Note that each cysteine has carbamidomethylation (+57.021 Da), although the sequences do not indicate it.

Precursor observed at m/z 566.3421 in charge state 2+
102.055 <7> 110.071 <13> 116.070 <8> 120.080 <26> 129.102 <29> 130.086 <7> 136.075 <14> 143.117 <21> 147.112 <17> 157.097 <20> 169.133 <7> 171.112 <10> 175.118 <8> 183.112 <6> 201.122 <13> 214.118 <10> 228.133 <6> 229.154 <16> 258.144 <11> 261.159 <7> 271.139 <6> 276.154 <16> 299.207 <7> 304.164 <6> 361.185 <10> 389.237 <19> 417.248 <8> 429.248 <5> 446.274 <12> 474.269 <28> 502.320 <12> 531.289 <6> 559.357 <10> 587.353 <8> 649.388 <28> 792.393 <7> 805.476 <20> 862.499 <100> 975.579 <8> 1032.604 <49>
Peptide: VGLGGVFLIEK (high, 99%)
Formula: C54H90N12O14; Calculated monoisotopic mass: 1130.6699 Da; Mass error: -0.3 ppm; Bond coverage: 9 of 10; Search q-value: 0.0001; Source protein: Ester hydrolase C11orf54 homolog (LOC116287052, A0A6P8H9Y2); Position in protein: 208-218; Precursor neutral mass: 1130.670 Da; Order taken from the database: G5-V6
Marked peaks: [(102.055, "immonium E"), (120.080, "immonium F"), (129.102, "a2"), (130.086, "y1-NH3"), (143.117, "int(GL-CO)"), (147.112, "y1"), (157.097, "b2"), (171.112, "int(GL)"), (214.118, "int(GGV)"), (228.133, "int(GLG)"), (258.144, "y2-H2O"), (261.159, "int(FL)"), (276.154, "y2"), (304.164, "int(GVF)"), (361.185, "int(GGVF)"), (389.237, "y3"), (417.248, "int(GVFL)"), (502.320, "y4"), (649.388, "y5"), (805.476, "y7"), (862.499, "y8"), (975.579, "y9"), (1032.604, "y10")]

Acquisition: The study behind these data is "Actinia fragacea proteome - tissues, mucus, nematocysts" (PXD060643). Sampled organism(s): Actinia fragacea. Recorded for this sample: extract: SDT buffer protein extract, trypsin digest. Proteolytic enzyme: trypsin. MS instrument: Q Exactive HF | fragmentation: HCD.